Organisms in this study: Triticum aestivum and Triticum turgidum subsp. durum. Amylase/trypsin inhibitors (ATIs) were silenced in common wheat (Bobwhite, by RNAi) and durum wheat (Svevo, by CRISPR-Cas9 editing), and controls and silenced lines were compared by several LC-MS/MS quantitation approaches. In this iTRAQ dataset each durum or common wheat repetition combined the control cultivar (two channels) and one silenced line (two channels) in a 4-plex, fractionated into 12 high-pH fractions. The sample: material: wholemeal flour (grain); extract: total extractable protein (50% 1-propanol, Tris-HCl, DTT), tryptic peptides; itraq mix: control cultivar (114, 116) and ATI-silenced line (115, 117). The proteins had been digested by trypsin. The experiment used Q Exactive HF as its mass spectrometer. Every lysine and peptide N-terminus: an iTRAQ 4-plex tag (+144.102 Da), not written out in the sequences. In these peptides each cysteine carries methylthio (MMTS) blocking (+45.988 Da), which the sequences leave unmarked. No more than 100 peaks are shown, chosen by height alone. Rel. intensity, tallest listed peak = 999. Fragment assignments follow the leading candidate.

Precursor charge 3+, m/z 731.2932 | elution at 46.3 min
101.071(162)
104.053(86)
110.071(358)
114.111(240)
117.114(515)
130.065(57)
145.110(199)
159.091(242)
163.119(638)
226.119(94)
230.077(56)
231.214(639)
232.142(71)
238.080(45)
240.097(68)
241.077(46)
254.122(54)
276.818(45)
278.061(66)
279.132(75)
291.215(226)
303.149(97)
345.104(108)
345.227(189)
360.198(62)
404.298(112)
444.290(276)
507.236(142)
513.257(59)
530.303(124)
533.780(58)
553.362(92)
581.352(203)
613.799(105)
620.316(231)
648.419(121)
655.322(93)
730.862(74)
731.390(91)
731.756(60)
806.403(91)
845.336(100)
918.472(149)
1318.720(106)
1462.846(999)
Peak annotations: 232.142 -> b1 +S, 360.198 -> b2 +Q, 507.236 -> b3 +M(+15.99), 620.316 -> b4 +L, 806.403 -> b5 +W, 278.061 -> y2-H2O, 101.071 -> Imm-Q, 104.053 -> Imm-M, 110.071 -> Imm-H, 159.091 -> Imm-W, 145.110 -> whole tag, 114.111 -> reporter ion, 117.114 -> reporter ion
Match: SQM(+15.99)LWQSSCHVM(+15.99)QQQC - 0.90
Error: +0.4 ppm; Matched intensity: 32%; Bond coverage: 5 of 15; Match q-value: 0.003; Order not shown by the fragments: Q6-C16